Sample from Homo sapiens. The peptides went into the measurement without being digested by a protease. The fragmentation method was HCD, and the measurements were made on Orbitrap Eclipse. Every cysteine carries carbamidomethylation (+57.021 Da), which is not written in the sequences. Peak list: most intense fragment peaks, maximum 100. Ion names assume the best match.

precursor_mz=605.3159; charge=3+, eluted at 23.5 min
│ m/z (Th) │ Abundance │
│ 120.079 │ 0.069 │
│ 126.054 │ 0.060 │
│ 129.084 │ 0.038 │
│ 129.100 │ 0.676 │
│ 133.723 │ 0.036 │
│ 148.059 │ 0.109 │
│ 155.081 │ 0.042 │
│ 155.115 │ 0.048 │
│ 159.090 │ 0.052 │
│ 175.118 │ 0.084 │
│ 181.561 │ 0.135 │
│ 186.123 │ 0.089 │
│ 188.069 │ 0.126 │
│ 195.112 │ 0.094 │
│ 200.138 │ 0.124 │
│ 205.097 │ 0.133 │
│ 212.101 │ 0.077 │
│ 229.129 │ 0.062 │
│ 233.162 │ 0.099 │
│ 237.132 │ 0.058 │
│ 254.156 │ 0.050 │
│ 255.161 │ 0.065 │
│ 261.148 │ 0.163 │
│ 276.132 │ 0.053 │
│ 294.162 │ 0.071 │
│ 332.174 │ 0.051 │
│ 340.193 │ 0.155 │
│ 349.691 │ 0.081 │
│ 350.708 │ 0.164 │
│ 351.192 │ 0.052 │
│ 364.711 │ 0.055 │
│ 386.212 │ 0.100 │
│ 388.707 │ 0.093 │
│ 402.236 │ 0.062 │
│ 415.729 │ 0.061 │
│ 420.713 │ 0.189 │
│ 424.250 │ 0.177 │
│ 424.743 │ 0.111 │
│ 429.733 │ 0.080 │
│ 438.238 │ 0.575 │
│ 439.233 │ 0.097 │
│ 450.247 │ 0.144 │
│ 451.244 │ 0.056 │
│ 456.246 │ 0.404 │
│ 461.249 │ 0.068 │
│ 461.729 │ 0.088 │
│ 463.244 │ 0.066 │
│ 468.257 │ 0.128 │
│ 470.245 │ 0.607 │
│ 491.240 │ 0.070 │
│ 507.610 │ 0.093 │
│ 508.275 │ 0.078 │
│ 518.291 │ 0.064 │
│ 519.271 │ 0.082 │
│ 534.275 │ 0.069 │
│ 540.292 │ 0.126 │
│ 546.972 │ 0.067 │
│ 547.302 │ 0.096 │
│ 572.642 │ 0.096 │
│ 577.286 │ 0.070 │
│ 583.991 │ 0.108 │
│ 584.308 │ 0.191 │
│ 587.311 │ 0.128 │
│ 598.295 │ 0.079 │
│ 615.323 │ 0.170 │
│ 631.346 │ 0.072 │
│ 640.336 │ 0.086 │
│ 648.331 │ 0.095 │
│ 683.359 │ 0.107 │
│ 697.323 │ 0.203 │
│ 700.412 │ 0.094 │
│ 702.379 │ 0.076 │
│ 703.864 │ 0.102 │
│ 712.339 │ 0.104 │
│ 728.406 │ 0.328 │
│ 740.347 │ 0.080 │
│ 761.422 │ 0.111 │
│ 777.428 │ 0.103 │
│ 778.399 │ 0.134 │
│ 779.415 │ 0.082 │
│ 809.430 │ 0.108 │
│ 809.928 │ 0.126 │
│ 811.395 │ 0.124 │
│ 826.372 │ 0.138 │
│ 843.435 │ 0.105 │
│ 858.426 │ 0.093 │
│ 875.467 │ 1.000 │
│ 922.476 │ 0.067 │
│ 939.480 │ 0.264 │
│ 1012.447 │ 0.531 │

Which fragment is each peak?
[(120.079, "b3-H2O 2+"), (129.084, "b3 2+"), (148.059, "y1"), (200.138, "b2"), (212.101, "internal PGG"), (261.148, "y2"), (420.713, "b9 2+"), (438.238, "y8 2+"), (461.249, "internal GKQF"), (461.729, "b10-NH3 2+"), (468.257, "internal PGGKQ"), (470.245, "b10 2+"), (615.323, "internal PGGKQF"), (703.864, "b15 2+"), (778.399, "y7"), (843.435, "y17 2+"), (858.426, "y8-NH3"), (875.467, "y8"), (939.480, "b10")]

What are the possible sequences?
KAGKGM(+15.99)HGGVPGGKQFIE
Estimated probability: 98%

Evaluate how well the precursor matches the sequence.
We calculate m/z 605.3174, so the error is -2.5 ppm.

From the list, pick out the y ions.
y1, y2, y7, y8 and y17.